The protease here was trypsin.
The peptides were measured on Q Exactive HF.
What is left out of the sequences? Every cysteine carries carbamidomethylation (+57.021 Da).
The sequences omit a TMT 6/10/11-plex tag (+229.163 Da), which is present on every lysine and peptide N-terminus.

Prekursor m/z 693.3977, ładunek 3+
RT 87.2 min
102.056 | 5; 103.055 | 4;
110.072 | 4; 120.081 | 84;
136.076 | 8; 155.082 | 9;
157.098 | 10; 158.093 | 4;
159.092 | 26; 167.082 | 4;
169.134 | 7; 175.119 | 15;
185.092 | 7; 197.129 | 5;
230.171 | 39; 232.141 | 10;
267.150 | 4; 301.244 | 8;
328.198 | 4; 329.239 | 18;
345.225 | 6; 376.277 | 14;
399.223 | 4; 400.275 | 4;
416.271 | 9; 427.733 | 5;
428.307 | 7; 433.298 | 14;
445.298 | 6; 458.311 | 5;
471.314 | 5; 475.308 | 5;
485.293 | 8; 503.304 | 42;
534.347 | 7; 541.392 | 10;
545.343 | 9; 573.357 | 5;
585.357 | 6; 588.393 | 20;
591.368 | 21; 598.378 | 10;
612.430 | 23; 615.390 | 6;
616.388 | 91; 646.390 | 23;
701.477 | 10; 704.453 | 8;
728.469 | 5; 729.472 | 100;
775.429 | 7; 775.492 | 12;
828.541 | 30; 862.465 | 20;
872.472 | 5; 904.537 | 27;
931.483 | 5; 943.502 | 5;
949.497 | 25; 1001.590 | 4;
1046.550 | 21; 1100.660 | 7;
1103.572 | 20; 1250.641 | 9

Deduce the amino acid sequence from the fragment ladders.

With a charge of 3+, the precursor at m/z 693.3977 amounts to 2077.171 Da as a neutral molecule.

For the y series, read from the C-terminus and start from water plus a proton (19.018):
y1 175.119: +156.101 = R
y2 232.141: +57.022 = G
y3 345.225: +113.084 = L/I
y4 458.311: +113.086 = L/I
y5 545.343: +87.032 = S
y6 646.390: +101.047 = T
y7 775.429: +129.039 = E
y8 862.465: +87.036 = S
y9 949.497: +87.032 = S
y10 1046.550: +97.053 = P
y11 1103.572: +57.022 = G
y12 1250.641: +147.069 = F
Going from the last y ion to the whole peptide (MH+): 827.54 = a gap, left open

The b ladder begins at 1.007 (a proton) and is read from the N-terminus:
b1 329.239: +328.232 = V with the terminal +229.16
b2 416.271: +87.032 = S
b3 503.304: +87.033 = S
b4 616.388: +113.084 = L/I
b5 729.472: +113.084 = L/I
b6 828.541: +99.069 = V

Assigned peptide VSSLLVFGPSSETSLLGR, theoretical mass 2077.162 Da. Caveat: nothing in these steps tells L from I.

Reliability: very high
Ion assignments: 102.056 imm E, 120.081 imm F, 155.082 internal-GP, 157.098 internal-PS-CO, 158.093 y1-NH3, 167.082 internal-PS-H2O, 175.119 y1, 185.092 internal-PS, 230.171 tag ion, 232.141 y2, 301.244 a1, 328.198 y3-NH3, 329.239 b1, 345.225 y3, 416.271 b2, 458.311 y4, 475.308 a3, 485.293 b3-H2O, 503.304 b3, 545.343 y5, 588.393 a4, 598.378 b4-H2O, 616.388 b4, 646.390 y6, 701.477 a5, 729.472 b5, 775.429 y7, 828.541 b6, 862.465 y8, 931.483 y9-H2O, 949.497 y9, 1046.550 y10, 1103.572 y11, 1250.641 y12